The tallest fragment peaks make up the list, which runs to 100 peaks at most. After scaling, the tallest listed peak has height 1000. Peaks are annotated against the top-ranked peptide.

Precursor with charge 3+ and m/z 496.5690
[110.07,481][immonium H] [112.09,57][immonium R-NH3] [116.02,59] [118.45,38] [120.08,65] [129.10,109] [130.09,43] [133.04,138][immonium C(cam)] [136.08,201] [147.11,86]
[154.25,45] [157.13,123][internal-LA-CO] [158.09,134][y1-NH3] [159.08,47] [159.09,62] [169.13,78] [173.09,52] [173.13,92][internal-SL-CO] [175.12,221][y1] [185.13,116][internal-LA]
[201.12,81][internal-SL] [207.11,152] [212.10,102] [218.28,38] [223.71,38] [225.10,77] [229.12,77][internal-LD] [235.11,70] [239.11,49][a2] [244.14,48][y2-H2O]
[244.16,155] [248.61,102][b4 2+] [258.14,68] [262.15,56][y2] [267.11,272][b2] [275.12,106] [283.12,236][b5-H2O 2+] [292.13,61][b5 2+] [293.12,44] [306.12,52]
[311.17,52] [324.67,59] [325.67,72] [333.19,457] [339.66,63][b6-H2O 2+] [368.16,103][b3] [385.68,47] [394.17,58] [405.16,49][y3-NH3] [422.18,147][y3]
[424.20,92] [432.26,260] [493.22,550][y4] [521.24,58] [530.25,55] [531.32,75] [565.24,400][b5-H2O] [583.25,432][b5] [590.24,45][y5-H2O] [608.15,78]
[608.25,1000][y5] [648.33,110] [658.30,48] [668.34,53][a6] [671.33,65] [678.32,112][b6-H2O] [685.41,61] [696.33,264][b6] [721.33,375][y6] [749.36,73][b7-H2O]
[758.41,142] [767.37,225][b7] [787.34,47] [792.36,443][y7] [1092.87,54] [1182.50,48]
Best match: HETQSLALDAC(cam)SR
How sure: 0.99
Competing matches: none in contention
PTMs: carbamidomethylation on C11
Chemical formula: C59H98N20O23S
Precursor error: +1.2 ppm
Cleavages seen: 11 of 12
Taxon: Homo sapiens
Observed mass: 1486.685 Da

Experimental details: Sample origin: Homo sapiens. The sample: material: cell line lysate, R-catcher-enriched proteins; treatment: R-catcher pull-down (N-terminal arginylation binder); extract: whole-protein tryptic digest, high-pH RPLC fractionated; fraction: high-pH fraction 03. The digesting enzyme was trypsin. Data were collected with HCD fragmentation on Q Exactive.